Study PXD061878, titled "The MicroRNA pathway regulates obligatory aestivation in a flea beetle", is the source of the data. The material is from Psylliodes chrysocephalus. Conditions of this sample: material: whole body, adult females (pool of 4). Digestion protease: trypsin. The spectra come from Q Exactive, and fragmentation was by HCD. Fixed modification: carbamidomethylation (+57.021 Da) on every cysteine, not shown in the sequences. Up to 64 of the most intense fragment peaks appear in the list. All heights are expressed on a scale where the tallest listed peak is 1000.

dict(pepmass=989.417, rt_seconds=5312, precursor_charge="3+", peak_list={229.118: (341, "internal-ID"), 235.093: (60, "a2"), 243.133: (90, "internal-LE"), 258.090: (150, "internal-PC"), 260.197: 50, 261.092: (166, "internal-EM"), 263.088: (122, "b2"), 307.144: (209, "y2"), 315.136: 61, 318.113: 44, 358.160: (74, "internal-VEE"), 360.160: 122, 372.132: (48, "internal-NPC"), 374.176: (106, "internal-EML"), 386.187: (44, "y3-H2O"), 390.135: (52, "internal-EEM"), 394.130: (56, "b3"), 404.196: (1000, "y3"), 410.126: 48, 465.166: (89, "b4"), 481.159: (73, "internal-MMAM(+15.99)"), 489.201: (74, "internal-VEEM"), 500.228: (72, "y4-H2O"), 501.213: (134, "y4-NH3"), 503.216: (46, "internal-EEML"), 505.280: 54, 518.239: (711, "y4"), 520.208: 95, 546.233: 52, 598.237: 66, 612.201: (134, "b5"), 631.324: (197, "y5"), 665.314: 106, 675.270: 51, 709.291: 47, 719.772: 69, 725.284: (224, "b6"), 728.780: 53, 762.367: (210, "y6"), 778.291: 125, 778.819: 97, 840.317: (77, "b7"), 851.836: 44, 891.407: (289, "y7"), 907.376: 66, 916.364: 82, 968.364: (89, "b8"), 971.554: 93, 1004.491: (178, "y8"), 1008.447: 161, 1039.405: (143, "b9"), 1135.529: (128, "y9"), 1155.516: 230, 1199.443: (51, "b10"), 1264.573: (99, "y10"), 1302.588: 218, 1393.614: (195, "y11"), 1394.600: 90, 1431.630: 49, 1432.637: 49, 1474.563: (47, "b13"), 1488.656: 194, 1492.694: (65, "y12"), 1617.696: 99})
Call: MMMAM(+15.99)IDQACSSTVEEMLEMLNPCK (0.65); else MMM(+15.99)AMIDQACSSTVEEMLEMLNPCK (0.25); else M(+15.99)MMAMIDQACSSTVEEMLEMLNPCK (0.05)
Positional isomers that this scan does not fully resolve.
Protein match: Uncharacterized protein (PSYICH_LOCUS2983, A0A9P0CMK9); Species: Psylliodes chrysocephalus; Neutral mass: 2965.229 Da